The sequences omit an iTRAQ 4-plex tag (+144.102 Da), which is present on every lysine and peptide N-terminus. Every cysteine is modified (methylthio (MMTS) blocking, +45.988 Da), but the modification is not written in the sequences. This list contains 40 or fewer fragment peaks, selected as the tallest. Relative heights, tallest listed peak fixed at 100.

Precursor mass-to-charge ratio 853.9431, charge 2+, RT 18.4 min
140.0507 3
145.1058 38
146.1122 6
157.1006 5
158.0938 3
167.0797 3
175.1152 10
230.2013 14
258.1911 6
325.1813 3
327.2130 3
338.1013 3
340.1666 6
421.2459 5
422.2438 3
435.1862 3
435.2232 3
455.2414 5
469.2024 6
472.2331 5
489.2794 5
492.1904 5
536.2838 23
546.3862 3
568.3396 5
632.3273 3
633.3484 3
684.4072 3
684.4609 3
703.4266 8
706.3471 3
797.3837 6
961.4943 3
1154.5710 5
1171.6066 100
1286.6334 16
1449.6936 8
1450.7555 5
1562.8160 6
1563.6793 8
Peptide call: IYDPNQETLNSLR
Match confidence: 90%
Modifications: only the fixed ones
Elemental formula: C71[13C]3H119N20[15N]O25
Precursor error: -2.4 ppm
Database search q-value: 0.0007
Protein: glucan endo-1,3-beta-D-glucosidase (COLO4_36470, A0A1R3G8P9)
Organism: Corchorus olitorius
Order taken from the database: P4-L9, N10-R13
Interpreted peaks: 158.0938 [y1-NH3]; 230.2013 [a1]; 258.1911 [b1]; 469.2024 [internal-PNQE]; 489.2794 [y4]; 536.2838 [b3]; 1154.5710 [y10-NH3]; 1171.6066 [y10]; 1286.6334 [y11]; 1449.6936 [y12]

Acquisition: The specimen is from Corchorus olitorius. The study asks how the extracellular matrix (cell wall) proteome of jute seedlings changes over time after infection with the stem rot fungus Macrophomina phaseolina. An uninfected control and samples taken at 24, 48 and 96 hours post infection were labelled with iTRAQ 4-plex, pooled, split by SCX into eight fractions and analysed by LC-MS/MS, with four biological replicates described. Sample details: run type: fraction series; material: seedling extracellular matrix; extract: CaCl2-extracted cell wall proteins; itraq mix: uninfected control (114), Macrophomina phaseolina infected 24 h (115), 48 h (116), 96 h (117); fraction: SCX fraction 4. For digestion, trypsin was used. The instrument was TripleTOF 6600.